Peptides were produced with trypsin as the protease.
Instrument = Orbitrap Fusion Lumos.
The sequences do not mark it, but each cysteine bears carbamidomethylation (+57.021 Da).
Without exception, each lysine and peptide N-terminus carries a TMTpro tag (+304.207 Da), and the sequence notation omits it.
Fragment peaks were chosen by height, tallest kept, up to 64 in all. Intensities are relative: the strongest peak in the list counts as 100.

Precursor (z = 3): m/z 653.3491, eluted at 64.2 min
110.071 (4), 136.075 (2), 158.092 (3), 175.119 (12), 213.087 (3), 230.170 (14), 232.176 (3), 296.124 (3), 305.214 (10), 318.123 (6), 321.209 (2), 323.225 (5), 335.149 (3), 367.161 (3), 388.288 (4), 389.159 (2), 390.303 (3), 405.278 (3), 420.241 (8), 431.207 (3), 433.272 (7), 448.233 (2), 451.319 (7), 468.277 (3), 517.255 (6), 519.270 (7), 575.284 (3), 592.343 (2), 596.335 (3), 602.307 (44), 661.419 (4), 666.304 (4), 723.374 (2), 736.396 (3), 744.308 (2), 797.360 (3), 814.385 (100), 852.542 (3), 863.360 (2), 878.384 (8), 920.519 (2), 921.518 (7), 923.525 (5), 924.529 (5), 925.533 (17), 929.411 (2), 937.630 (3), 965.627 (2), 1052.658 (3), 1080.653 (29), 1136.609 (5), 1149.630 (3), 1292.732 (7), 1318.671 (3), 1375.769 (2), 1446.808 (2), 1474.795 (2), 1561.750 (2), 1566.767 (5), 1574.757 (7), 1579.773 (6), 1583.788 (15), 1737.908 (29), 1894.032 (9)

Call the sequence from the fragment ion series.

Charge 3+ and m/z 653.3491 put the neutral mass of the precursor at 1957.025 Da.

y-ion series, C-terminus onward, starting at 19.018 (water plus a proton):
y1 175.119: +156.101 = R
y2 335.149: +160.030 = C(+57.02)
y3 448.233: +113.084 = L/I
y4 519.270: +71.037 = A
y5 666.304: +147.034 = M(+15.99)
y7 878.384: +212.080 = perhaps D + P (order unknown)
Last y -> MH+ (whole peptide): 1079.65 = a stretch that the mass alone does not identify

b-ion ladder, read starting at the N-terminus, from a single proton (1.007):
b1 420.241: +419.234 = D with the terminal +304.21
b2 852.542: +432.301 = K(+304.21)
b3 965.627: +113.085 = L/I
b4 1080.653: +115.026 = D
b6 1292.732: +212.079 = perhaps D + P (order unknown)

From these steps alone: DKLD(212.079 Da)M[Oxidation]ALCR. Mass does not tell L from I, so L stands for either.

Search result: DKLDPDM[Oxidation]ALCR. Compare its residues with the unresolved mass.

212.079 = PD (calculated 212.080)
Its calculated mass is 1957.026 Da, and the precursor gives 1957.025.

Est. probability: 0.99
Identified fragments: 175.119 y1; 335.149 y2; 448.233 y3; 519.270 y4; 666.304 y5; 878.384 y7; 420.241 b1; 852.542 b2; 965.627 b3; 1080.653 b4; 1292.732 b6; 158.092 y1-NH3; 318.123 y2-NH3; 431.207 y3-NH3; 602.307 y5-CH4SO; 814.385 y7-CH4SO; 929.411 y8-CH4SO; 1474.795 y10-CH4SO; 1375.769 b7-CH4SO; 1446.808 b8-CH4SO; 937.630 a3; 1052.658 a4; 661.419 int(KLD); 305.214 whole tag